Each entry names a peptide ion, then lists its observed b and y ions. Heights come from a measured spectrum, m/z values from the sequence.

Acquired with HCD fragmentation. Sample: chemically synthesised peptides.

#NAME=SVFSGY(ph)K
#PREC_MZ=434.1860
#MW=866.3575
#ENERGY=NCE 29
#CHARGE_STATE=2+
| mass/charge | height | Annotation |
| --- | --- | --- |
| 147.113 | 50 | y1 |
| 187.108 | 270 | b2 |
| 334.176 | 20 | b3 |
| 341.136 | 60 | y5++ |
| 390.142 | 90 | y2 |
| 447.164 | 280 | y3 |
| 534.196 | 509 | y4 |
| 681.264 | 999 | y5 |
//

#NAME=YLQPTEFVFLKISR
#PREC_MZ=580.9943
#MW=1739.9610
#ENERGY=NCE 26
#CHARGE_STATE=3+
| mass/charge | height | Annotation |
| --- | --- | --- |
| 262.151 | 10 | y2 |
| 277.155 | 130 | b2 |
| 375.235 | 20 | y3 |
| 382.245 | 20 | y6++ |
| 405.213 | 90 | b3 |
| 431.779 | 10 | y7++ |
| 503.330 | 30 | y4 |
| 505.313 | 50 | y8++ |
| 569.835 | 40 | y9++ |
| 616.414 | 20 | y5 |
| 620.358 | 80 | y10++ |
| 668.885 | 999 | y11++ |
| 732.914 | 130 | y12++ |
| 763.482 | 60 | y6 |
| 789.456 | 20 | y13++ |
| 862.551 | 30 | y7 |
| 1009.619 | 30 | y8 |
| 1138.662 | 20 | y9 |
//

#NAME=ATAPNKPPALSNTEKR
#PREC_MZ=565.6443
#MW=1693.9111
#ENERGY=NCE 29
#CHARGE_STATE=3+
| mass/charge | height | Annotation |
| --- | --- | --- |
| 173.092 | 210 | b2 |
| 175.119 | 60 | y1 |
| 303.214 | 100 | y2 |
| 324.177 | 40 | y5++ |
| 340.690 | 20 | b7++ |
| 367.693 | 100 | y6++ |
| 389.216 | 30 | b8++ |
| 424.235 | 70 | y7++ |
| 424.735 | 30 | b9++ |
| 432.257 | 30 | y3 |
| 508.280 | 509 | y9++ |
| 533.304 | 100 | y4 |
| 556.807 | 589 | y10++ |
| 583.320 | 20 | b6 |
| 620.854 | 160 | y11++ |
| 632.338 | 430 | b13++ |
| 647.347 | 120 | y5 |
| 677.875 | 100 | y12++ |
| 680.373 | 20 | b7 |
| 726.402 | 999 | y13++ |
| 734.379 | 300 | y6 |
| 761.920 | 420 | y14++ |
| 812.444 | 30 | y15++ |
| 847.463 | 70 | y7 |
| 848.462 | 110 | b9 |
| 918.500 | 30 | y8 |
| 961.547 | 20 | b10 |
| 1015.553 | 60 | y9 |
| 1112.606 | 290 | y10 |
| 1263.669 | 30 | b13 |
//

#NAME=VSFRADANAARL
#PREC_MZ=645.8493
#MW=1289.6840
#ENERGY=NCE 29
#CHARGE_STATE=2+
| mass/charge | height | Annotation |
| --- | --- | --- |
| 132.102 | 50 | y1 |
| 187.108 | 90 | b2 |
| 288.203 | 50 | y2 |
| 359.240 | 50 | y3 |
| 374.193 | 60 | b7++ |
| 430.277 | 50 | y4 |
| 431.214 | 80 | b8++ |
| 466.733 | 110 | b9++ |
| 479.265 | 50 | y9++ |
| 490.277 | 150 | b4 |
| 552.799 | 110 | y10++ |
| 561.314 | 40 | b5 |
| 580.302 | 739 | b11++ |
| 596.315 | 60 | y11++ |
| 615.357 | 999 | y6 |
| 676.341 | 959 | b6 |
| 730.384 | 150 | y7 |
| 747.378 | 50 | b7 |
| 801.421 | 310 | y8 |
| 861.421 | 100 | b8 |
| 932.458 | 140 | b9 |
| 1003.496 | 160 | b10 |
//

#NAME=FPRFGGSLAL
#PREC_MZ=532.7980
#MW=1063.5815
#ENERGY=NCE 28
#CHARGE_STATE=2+
| mass/charge | height | Annotation |
| --- | --- | --- |
| 132.102 | 559 | y1 |
| 203.139 | 789 | y2 |
| 316.223 | 20 | y3 |
| 375.190 | 90 | b7++ |
| 401.230 | 50 | b3 |
| 431.732 | 290 | b8++ |
| 459.264 | 30 | y9++ |
| 467.251 | 180 | b9++ |
| 548.298 | 20 | b4 |
| 605.319 | 20 | b5 |
| 662.341 | 40 | b6 |
| 749.373 | 450 | b7 |
| 862.457 | 999 | b8 |
| 917.520 | 50 | y9 |
| 933.494 | 599 | b9 |
//

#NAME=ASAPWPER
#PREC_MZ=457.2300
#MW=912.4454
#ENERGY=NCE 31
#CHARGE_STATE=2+
| mass/charge | height | Annotation |
| --- | --- | --- |
| 159.076 | 70 | b2 |
| 175.119 | 130 | y1 |
| 294.150 | 30 | y4++ |
| 304.162 | 20 | y2 |
| 342.677 | 999 | y5++ |
| 378.195 | 100 | y6++ |
| 401.214 | 809 | y3 |
| 587.294 | 210 | y4 |
| 684.346 | 619 | y5 |
| 755.383 | 80 | y6 |
| 842.416 | 20 | y7 |
//

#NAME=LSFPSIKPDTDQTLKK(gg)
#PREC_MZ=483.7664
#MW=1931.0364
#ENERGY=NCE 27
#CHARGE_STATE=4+
| mass/charge | height | Annotation |
| --- | --- | --- |
| 201.123 | 320 | b2 |
| 261.156 | 90 | y1 |
| 302.195 | 20 | y4++ |
| 348.192 | 20 | b3 |
| 366.224 | 10 | y5++ |
| 389.251 | 110 | y2 |
| 445.245 | 10 | b4 |
| 496.607 | 20 | y12+++ |
| 502.335 | 110 | y3 |
| 528.958 | 999 | y13+++ |
| 577.981 | 150 | y14+++ |
| 580.301 | 110 | y9++ |
| 603.382 | 160 | y4 |
| 644.349 | 80 | y10++ |
| 645.361 | 20 | b6 |
| 700.891 | 70 | y11++ |
| 731.441 | 60 | y5 |
| 744.407 | 230 | y12++ |
| 792.933 | 539 | y13++ |
| 846.468 | 20 | y6 |
| 947.516 | 20 | y7 |
| 1159.595 | 110 | y9 |
//